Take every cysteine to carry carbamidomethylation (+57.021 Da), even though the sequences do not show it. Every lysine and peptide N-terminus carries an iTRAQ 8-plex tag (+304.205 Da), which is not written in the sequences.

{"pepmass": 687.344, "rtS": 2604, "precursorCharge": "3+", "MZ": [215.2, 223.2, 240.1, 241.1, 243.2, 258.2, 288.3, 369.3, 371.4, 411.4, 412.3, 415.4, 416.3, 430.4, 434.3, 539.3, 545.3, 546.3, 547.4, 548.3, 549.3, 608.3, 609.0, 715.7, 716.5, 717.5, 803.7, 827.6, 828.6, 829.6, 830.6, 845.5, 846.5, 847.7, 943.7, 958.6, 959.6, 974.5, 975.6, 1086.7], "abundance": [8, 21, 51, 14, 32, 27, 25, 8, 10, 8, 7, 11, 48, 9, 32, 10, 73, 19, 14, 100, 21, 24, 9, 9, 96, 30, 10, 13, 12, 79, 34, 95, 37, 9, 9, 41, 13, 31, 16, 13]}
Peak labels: {"288.3": "y2 +LR", "416.3": "y3 +Q", "545.3": "y4 +E", "845.5": "y7 +N(+0.98)GQ", "974.5": "y8 +E", "434.3": "b1 +E", "548.3": "b2 +N", "716.5": "b4 +PA", "829.6": "b5 +L", "415.4": "b5 2+", "958.6": "b6 +E", "1086.7": "b7 +Q", "608.3": "b8 2+ +E", "943.7": "b14 2+", "546.3": "y4 isotope", "549.3": "b2 isotope", "717.5": "b4 isotope", "830.6": "b5 isotope", "846.5": "y7 isotope", "959.6": "b6 isotope", "975.6": "y8 isotope"}
Proposed sequence: ENPALEQEN(+0.98)GQEQLR 90%
Explained intensity: 75%
Protein: GPRIN family member 3 (Gprin3, A0ABK0LZG4)
Residues: 391-405
Observed mass: 2059.010 Da
Residues the ladder does not order: P3-A4, N9-Q11

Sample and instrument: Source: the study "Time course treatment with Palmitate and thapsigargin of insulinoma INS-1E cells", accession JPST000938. Species of origin: Rattus rattus. Experimental condition: material: INS-1E insulinoma cells; strain: INS-1E. The protein sample was treated with trypsin for digestion. Mass spectrometer LTQ Orbitrap Velos, fragmentation CID. MS2 resolution: low (0.5 m/z tolerance).